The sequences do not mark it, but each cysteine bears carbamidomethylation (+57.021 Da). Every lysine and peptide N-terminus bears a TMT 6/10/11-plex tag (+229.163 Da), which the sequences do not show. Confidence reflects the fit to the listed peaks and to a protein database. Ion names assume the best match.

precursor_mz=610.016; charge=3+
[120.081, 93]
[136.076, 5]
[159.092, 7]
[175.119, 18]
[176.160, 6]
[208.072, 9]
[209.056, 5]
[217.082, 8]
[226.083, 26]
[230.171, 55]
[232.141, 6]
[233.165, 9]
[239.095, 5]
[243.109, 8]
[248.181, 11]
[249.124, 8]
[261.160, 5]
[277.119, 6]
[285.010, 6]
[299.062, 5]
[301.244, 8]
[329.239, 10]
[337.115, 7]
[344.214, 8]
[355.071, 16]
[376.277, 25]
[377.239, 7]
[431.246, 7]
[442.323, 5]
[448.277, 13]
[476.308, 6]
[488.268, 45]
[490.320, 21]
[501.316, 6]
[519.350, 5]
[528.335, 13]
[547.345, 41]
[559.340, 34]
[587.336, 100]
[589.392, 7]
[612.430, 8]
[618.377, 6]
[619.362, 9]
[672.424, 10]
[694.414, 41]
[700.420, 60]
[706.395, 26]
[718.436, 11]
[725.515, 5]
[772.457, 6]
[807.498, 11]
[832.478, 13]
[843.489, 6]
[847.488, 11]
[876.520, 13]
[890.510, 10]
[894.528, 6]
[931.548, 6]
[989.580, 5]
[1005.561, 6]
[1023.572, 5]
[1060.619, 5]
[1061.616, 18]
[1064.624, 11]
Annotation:
- 376.277: y1
- 490.320: y2
- 619.362: y3
- 706.395: y4
- 377.239: b1
- 448.277: b2
- 547.345: b3
- 694.414: b4
- 807.498: b5
- 894.528: b6
- 1023.572: b7
- 876.520: b6-H2O
- 1005.561: b7-H2O
- 519.350: a3
- 120.081: imm F
- 230.171: intact tag
Interpretation: FAVFLSEVSENK
ID confidence: 99%
Backbone bonds with an ion: 11 of 11
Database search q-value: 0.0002
Order not shown by the fragments: none
Apparently also in the isolation window: VFLENVIR, charge 2, m/z 609.88; its peaks: y1 175.119, b2 476.308, y4 501.316, b3 589.392, b4 718.436, b5 832.478, y7 890.510, b6 931.548

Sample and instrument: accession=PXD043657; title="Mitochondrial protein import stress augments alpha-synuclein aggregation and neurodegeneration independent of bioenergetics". Species of origin: Mus musculus. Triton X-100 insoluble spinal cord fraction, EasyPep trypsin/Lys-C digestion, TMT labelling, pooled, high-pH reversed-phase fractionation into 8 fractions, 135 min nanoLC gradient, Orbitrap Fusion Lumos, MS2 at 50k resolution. Sample conditions: material: spinal cord, Triton X-100 insoluble fraction; extract: 0.5% Triton X-100 insoluble fraction. Cleaved with trypsin. Tandem mass spectra were obtained on Orbitrap Fusion Lumos.